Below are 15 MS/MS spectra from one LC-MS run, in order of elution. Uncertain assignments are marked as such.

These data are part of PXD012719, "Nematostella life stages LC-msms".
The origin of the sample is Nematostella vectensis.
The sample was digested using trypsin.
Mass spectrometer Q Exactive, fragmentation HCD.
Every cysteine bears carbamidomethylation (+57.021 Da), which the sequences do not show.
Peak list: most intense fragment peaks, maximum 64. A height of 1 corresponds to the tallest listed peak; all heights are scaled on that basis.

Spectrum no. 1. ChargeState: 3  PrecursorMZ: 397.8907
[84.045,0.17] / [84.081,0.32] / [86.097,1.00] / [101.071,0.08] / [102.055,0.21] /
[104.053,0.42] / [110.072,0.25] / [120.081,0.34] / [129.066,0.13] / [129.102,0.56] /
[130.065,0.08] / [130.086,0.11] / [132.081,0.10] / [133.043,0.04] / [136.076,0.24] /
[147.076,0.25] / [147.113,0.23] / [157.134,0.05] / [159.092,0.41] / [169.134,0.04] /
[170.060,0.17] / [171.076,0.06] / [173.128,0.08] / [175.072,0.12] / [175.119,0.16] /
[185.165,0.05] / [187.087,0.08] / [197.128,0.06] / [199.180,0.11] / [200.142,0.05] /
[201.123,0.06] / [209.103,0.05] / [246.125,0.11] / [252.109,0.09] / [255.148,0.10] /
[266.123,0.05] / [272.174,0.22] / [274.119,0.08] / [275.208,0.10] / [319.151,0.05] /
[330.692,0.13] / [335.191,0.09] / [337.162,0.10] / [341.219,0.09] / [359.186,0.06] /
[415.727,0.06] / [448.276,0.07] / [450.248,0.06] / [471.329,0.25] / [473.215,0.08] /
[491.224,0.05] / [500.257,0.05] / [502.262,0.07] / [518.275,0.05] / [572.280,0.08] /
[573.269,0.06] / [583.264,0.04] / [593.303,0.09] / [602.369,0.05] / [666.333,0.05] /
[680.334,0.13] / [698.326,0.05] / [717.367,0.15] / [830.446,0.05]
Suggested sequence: QTFNVMPVKK
Probability correct: 90%
Other possibilities: none
Chemical formula: C54H90N14O14S
Monoisotopic mass: 1190.6482 Da
Error: +1.8 ppm
Matched intensity: 33%
Cleavages seen: 5 of 9
Protein's organism: Nematostella vectensis
Labelled peaks: 129.102 y1-H2O; 104.053 imm. M; 120.081 imm. F; 84.081 imm. K-NH3; 471.329 y4; 147.113 y1; 84.045 imm. Q-NH3; 130.086 y1-NH3; 275.208 y2; 101.071 a1; 473.215 b4-H2O; 572.280 b5-H2O; 573.269 b5-NH3; 602.369 y5; 491.224 b4

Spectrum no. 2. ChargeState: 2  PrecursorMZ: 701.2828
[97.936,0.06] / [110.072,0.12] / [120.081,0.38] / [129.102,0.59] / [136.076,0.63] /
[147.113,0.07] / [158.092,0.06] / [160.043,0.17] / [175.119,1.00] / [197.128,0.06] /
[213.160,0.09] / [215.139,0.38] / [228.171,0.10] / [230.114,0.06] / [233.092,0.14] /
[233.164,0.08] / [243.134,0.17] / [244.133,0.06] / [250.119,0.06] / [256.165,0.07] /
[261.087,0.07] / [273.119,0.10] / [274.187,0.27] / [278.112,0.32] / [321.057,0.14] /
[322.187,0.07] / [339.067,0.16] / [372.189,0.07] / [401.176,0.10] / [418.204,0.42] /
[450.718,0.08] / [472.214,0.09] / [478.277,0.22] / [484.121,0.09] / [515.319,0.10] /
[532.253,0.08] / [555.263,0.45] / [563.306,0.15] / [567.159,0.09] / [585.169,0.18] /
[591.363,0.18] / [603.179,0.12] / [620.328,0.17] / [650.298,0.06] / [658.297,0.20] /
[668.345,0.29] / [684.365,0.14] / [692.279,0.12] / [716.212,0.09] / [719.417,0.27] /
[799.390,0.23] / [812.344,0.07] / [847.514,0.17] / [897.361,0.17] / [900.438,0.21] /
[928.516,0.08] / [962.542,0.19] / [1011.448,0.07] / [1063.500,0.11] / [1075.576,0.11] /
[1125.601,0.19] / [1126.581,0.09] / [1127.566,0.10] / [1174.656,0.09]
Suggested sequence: not identified

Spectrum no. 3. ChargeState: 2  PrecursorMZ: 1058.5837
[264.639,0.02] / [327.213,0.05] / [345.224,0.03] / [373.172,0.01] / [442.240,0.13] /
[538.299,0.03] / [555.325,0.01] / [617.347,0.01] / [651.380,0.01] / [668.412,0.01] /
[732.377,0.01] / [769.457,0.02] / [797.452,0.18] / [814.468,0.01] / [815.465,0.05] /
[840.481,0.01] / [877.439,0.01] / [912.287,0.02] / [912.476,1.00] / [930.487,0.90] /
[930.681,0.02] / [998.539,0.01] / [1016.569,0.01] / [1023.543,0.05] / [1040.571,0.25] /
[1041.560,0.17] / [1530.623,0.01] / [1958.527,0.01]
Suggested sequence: not identified

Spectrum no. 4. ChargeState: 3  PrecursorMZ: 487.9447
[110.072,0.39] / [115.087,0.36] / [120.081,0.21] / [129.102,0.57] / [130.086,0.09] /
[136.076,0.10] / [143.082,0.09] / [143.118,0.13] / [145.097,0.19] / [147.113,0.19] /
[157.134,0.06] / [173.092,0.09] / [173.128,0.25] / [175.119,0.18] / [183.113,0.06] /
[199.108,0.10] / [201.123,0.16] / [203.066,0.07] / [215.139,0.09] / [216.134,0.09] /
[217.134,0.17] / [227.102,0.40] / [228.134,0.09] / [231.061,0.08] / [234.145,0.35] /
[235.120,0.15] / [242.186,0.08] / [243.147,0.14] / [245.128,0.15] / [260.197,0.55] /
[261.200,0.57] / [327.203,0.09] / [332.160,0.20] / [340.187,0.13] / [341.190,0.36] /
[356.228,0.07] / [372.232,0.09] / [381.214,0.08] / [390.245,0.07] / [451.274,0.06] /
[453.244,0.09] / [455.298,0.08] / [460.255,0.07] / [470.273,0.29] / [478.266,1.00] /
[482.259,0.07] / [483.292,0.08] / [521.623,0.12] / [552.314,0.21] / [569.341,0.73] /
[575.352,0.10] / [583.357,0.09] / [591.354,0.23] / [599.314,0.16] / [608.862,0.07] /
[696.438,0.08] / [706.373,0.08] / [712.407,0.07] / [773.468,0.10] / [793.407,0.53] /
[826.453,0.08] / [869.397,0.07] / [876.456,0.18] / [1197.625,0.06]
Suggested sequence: unidentified

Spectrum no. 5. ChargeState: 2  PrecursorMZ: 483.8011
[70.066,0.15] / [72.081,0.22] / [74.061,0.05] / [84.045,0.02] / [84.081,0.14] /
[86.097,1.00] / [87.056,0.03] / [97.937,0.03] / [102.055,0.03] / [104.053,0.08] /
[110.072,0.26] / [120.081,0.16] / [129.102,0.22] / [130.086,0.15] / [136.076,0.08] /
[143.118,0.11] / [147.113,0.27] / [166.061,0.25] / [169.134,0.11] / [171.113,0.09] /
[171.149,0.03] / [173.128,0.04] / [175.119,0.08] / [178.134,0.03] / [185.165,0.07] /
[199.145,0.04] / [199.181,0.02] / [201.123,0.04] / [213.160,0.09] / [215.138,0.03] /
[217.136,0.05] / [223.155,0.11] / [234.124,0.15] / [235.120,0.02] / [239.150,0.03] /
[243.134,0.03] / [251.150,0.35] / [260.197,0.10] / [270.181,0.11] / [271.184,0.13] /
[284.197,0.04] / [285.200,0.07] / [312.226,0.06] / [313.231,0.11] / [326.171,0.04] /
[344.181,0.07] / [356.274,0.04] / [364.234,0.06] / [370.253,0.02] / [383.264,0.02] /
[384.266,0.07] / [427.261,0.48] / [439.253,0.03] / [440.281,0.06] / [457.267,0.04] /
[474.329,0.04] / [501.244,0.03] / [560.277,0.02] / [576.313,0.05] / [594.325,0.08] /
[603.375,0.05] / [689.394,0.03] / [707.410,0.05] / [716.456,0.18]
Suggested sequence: TELLHLLK
Probability correct: 70%
Other possibilities: none
Labelled peaks: 86.097 imm. L/I; 147.113 y1; 110.072 imm. H; 129.102 y1-H2O; 130.086 y1-NH3; 84.081 imm. K-NH3; 260.197 y2; 594.325 b5; 344.181 b3; 364.234 int(LLH); 576.313 b5-H2O; 74.061 a1; 707.410 b6; 457.267 b4; 326.171 b3-H2O; 102.055 imm. E; 439.253 b4-H2O; 689.394 b6-H2O; 84.045 imm. E-H2O

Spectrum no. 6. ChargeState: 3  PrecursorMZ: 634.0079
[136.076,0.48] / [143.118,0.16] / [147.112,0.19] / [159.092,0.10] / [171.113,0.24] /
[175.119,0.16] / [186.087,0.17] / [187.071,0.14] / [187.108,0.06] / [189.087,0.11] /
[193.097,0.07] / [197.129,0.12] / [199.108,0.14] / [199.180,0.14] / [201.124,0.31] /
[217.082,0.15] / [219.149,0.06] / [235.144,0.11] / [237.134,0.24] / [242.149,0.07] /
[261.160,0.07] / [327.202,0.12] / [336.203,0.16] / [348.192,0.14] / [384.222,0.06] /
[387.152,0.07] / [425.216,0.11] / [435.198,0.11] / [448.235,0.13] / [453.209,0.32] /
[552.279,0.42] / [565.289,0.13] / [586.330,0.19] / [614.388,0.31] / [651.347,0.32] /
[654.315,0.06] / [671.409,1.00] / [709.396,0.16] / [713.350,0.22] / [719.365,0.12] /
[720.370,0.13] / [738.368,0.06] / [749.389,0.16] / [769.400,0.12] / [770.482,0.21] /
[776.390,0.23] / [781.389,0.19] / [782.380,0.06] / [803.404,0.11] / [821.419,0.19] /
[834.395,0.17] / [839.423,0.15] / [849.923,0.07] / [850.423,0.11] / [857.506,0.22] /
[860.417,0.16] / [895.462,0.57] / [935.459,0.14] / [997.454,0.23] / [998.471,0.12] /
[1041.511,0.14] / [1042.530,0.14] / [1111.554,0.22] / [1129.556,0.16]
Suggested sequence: none found

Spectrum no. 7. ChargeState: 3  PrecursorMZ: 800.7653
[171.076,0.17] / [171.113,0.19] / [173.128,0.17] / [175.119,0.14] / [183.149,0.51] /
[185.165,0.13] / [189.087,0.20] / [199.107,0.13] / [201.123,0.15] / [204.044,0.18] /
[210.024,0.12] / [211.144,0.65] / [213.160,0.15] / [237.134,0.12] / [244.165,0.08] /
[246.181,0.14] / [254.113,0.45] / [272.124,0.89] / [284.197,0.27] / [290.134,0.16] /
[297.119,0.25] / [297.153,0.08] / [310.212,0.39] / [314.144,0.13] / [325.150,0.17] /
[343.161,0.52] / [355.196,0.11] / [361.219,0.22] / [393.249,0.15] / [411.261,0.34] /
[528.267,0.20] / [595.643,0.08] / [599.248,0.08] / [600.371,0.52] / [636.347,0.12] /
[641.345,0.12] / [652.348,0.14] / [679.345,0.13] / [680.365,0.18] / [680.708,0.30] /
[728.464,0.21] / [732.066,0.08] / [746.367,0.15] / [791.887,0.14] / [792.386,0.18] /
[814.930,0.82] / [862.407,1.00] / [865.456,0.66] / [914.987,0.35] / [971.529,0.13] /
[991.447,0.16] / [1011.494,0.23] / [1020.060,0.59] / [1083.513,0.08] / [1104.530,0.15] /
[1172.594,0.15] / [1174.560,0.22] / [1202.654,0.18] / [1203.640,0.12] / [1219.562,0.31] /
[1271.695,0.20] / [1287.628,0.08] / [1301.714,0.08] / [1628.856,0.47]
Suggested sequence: no confident match

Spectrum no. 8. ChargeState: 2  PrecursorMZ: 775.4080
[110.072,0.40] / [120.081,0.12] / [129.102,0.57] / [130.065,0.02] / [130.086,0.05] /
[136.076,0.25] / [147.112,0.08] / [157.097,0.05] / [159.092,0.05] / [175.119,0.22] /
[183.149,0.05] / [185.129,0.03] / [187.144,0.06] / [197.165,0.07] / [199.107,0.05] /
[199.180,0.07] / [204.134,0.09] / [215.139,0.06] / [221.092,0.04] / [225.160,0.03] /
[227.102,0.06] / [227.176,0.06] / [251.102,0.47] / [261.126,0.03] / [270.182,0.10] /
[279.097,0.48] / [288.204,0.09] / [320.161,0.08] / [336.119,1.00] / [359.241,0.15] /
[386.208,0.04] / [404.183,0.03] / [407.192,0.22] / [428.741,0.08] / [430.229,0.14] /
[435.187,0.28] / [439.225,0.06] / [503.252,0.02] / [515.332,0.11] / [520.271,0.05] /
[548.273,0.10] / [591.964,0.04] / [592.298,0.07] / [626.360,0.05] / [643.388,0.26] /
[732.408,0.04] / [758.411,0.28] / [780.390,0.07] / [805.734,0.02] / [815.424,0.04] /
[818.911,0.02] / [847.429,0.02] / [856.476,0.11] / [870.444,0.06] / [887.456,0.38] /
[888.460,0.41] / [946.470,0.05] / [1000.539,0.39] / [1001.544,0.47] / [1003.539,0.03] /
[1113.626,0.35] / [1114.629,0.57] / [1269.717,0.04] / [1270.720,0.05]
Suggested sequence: no confident match

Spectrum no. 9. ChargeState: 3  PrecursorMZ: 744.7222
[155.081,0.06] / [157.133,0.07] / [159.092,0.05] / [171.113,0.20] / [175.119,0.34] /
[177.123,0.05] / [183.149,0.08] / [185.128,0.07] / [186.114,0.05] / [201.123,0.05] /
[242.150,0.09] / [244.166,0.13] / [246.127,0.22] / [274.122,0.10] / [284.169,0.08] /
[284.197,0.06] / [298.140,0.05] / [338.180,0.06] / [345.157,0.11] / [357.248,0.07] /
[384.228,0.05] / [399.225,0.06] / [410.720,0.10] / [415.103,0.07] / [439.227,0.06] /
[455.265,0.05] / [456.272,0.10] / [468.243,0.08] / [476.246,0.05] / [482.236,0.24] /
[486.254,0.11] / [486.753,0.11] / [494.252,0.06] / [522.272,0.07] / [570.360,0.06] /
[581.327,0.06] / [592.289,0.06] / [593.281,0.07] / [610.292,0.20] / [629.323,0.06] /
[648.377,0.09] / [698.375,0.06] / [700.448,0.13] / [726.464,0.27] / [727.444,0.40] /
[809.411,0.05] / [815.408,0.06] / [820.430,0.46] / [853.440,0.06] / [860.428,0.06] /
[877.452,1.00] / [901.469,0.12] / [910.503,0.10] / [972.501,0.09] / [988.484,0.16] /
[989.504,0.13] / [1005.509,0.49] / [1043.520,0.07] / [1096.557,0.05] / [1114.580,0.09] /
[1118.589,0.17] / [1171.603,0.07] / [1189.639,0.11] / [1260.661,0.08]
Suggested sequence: not identified

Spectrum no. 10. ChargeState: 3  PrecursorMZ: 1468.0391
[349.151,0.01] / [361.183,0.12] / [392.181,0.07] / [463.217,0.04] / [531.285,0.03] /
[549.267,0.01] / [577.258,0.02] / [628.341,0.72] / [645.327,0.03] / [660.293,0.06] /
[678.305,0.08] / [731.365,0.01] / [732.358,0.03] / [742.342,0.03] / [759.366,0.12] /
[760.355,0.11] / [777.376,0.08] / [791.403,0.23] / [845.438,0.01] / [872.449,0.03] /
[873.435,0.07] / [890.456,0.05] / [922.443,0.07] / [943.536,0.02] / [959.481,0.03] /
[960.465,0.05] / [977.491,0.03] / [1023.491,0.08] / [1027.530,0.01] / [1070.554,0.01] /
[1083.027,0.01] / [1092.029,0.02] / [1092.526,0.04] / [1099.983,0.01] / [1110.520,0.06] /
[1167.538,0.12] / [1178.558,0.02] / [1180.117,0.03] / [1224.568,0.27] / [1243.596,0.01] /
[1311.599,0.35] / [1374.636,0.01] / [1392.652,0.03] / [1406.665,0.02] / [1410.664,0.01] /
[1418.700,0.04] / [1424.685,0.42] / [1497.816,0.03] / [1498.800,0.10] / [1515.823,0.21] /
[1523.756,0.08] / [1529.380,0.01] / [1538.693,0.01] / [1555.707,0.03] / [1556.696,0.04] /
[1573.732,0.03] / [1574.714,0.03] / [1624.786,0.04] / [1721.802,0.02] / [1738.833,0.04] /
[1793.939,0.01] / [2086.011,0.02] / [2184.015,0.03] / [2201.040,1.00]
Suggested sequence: no confident match

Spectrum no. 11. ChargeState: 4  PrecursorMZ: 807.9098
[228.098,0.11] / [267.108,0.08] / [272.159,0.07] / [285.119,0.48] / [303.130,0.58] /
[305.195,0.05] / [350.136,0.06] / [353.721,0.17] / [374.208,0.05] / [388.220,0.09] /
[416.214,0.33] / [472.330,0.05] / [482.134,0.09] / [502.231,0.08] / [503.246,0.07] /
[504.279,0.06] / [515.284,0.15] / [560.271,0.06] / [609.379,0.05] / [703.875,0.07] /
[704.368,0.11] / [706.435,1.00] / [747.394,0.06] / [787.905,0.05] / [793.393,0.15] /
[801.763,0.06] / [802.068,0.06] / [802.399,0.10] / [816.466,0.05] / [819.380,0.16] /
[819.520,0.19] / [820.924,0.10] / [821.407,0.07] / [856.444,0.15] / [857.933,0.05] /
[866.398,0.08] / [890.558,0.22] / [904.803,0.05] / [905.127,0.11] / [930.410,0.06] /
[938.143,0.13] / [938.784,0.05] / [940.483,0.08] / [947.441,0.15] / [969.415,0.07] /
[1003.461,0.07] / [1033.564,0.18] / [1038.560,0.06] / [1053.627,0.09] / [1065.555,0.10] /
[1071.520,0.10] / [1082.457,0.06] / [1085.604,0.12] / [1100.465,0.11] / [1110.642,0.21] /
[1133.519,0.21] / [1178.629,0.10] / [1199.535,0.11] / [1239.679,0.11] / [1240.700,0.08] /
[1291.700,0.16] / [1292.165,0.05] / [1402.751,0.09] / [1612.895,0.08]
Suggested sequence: not identified

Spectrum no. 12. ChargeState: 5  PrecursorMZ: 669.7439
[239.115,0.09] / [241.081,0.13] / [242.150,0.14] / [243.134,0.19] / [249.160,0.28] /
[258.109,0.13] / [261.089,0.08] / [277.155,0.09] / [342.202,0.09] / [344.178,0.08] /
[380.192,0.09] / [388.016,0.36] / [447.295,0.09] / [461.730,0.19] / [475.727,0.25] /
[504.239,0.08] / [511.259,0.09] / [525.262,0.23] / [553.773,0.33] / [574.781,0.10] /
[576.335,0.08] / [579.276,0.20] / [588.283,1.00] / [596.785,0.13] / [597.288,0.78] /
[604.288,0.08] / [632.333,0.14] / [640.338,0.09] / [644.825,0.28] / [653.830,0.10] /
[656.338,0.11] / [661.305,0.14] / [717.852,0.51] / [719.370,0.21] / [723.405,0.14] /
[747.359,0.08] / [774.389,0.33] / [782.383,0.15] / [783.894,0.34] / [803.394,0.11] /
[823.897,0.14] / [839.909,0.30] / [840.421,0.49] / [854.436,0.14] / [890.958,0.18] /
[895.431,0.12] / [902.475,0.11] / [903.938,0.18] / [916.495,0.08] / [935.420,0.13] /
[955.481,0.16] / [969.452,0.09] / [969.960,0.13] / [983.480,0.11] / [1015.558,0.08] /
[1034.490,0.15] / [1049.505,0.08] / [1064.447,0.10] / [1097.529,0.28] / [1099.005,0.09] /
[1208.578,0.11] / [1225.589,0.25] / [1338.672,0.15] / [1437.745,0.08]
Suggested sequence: no confident match

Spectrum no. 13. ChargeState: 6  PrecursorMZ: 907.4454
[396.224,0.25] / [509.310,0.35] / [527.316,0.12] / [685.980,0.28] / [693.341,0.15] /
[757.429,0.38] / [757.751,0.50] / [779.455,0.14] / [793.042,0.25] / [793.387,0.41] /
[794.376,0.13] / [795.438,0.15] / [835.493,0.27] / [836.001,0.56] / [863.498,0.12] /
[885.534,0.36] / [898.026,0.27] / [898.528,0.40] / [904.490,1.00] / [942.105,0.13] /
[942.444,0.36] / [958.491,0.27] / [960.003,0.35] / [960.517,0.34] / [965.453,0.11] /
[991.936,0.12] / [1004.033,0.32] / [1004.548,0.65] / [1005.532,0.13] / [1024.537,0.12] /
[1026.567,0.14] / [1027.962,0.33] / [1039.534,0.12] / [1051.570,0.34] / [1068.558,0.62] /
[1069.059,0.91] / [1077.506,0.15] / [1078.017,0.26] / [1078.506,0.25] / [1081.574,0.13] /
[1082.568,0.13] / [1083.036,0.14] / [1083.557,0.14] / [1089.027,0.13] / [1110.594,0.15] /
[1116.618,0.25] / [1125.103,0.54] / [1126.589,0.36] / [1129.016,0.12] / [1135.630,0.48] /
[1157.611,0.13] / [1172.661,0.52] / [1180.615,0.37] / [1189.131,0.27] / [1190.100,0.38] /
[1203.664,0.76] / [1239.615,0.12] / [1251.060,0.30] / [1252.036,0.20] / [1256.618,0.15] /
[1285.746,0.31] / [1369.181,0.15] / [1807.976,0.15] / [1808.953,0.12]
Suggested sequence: unknown

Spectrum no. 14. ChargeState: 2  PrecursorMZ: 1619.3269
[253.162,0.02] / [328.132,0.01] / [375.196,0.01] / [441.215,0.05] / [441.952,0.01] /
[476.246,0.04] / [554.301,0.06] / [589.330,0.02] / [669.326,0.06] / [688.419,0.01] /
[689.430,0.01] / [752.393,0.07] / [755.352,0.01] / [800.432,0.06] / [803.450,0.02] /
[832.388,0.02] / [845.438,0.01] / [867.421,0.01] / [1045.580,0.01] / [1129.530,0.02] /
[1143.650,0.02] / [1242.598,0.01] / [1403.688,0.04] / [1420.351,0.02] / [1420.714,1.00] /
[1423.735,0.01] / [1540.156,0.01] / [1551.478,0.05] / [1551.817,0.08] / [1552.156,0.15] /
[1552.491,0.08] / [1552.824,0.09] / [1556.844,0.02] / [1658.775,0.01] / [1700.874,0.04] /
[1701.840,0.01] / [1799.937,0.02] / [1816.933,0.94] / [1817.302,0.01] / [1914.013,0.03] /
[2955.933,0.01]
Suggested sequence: none found

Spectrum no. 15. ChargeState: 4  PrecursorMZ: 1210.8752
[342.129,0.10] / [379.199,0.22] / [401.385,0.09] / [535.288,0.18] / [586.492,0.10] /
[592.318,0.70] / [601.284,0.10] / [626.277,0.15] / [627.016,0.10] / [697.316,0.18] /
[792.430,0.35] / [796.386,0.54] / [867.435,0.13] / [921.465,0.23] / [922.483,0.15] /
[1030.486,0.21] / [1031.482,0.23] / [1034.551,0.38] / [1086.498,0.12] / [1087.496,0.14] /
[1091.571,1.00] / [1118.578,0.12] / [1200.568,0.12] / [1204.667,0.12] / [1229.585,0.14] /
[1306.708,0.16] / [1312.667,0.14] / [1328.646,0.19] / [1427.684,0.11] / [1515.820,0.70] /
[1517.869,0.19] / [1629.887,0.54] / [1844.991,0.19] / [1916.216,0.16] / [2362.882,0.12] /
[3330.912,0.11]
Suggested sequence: unknown